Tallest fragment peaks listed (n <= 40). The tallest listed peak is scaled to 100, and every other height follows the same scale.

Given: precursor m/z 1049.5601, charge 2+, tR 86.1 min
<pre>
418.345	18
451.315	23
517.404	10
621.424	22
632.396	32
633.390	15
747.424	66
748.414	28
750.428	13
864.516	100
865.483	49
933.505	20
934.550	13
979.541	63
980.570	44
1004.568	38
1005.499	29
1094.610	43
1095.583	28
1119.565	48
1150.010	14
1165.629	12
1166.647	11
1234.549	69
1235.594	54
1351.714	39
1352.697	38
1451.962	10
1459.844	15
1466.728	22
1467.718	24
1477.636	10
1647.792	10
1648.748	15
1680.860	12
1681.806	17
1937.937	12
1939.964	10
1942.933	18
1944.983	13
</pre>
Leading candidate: (+304.21)-IVDDWAN(+0.98)DGWGLK(+304.21), firm
Formula: C84[13C]14H146N18[15N]4O28 | Monoisotopic mass: 2097.1028 Da | Precursor mass error: +1.4 ppm | Bonds covered: 9 of 12 | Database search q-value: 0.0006 | Protein match: Calnexin (CANX, P27824) | Residues: 446-458 | Protein's organism: Homo sapiens
Interpreted peaks:
y1: 451.315
y3: 621.424
b3: 632.396
b3 isotope: 633.390
b4: 747.424
y5: 864.516
b5: 933.505
y6: 979.541
b6: 1004.568
y7: 1094.610
b7: 1119.565
y8: 1165.629
y8 isotope: 1166.647
b8: 1234.549
y9: 1351.714
y9 isotope: 1352.697
y10: 1466.728
y10 isotope: 1467.718
b10: 1477.636
b12: 1647.792
y12: 1680.860

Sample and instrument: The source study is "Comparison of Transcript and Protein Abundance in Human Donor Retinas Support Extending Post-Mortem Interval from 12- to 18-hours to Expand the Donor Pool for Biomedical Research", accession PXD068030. Sample from Homo sapiens. Recorded for this sample: material: retina (macular punch inferior to fovea); mixed in multiplex: post-mortem interval 12 h and 18 h, 7 donors; fraction: high pH fraction 27% acetonitrile. The digest was prepared with trypsin. The peptide ions were fragmented by CID; the mass spectrometer was Orbitrap Eclipse.